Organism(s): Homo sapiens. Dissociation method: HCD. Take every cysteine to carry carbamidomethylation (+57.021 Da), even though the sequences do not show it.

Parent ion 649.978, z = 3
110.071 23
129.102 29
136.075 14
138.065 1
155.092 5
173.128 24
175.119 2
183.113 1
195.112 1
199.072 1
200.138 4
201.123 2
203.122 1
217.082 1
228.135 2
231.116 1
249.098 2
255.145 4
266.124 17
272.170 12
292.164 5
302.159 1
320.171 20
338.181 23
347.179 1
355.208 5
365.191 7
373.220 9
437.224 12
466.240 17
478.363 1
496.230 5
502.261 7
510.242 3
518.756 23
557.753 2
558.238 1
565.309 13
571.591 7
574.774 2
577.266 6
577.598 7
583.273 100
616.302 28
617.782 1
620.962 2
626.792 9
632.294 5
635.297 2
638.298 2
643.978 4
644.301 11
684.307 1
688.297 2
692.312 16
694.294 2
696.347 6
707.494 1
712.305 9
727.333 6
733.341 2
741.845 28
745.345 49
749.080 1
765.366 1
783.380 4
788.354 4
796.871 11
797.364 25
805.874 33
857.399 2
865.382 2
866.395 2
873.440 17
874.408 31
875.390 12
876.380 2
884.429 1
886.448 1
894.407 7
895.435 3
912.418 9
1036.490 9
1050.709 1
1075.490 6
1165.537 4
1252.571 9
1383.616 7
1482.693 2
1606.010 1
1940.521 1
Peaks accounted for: 175.119 y1 +R, 272.170 y2 +P, 373.220 y3 +T, 502.261 y4 +E, 616.302 y5 +N, 745.345 y6 +E, 873.440 y7 +K, 437.224 y7(2+), 518.756 y8(2+) +Y, 1165.537 y9 +E, 583.273 y9(2+), 1252.571 y10 +S, 626.792 y10(2+), 1383.616 y11 +M, 692.312 y11(2+), 1482.693 y12 +V, 741.845 y12(2+), 805.874 y13(2+) +Q, 874.408 y14(2+) +H, 620.962 y15(3+) +I, 201.123 b2 +SI, 338.181 b3 +H, 466.240 b4 +Q, 565.309 b5 +V, 696.347 b6 +M, 783.380 b7 +S, 912.418 b8 +E, 1075.490 b9 +Y, 788.354 b13(2+), 255.145 y2-NH3, 355.208 y3-H2O, 727.333 y6-H2O, 510.242 y8-NH3(2+), 617.782 y10-H2O(2+), 733.341 y12-NH3(2+), 796.871 y13-H2O(2+), 797.364 y13-NH3(2+), 183.113 b2-H2O, 320.171 b3-H2O, 765.366 b7-H2O, 894.407 b8-H2O, 173.128 a2, 884.429 a8, 643.978 p-H2O(3+), 644.301 p-NH3(3+), 199.072 int(SE-H2O), 200.138 int(QV-CO), 203.122 int(VM-CO), 217.082 int(SE), 228.135 int(QV), 231.116 int(VM), 266.124 int(HQ), 292.164 int(YK), 365.191 int(HQV), 496.230 int(HQVM), 110.071 immonium H, 136.075 immonium Y
Best hit: SIHQVMSEYKENETPR, probability 0.99
Mods: none; Bond coverage: 15 of 15; Source protein: Putative ankyrin repeat domain-containing protein 26-like protein (ANKRD26P1, Q6NSI1); Protein positions: 215-230; Taxon: Homo sapiens; Stretches of unproven order: none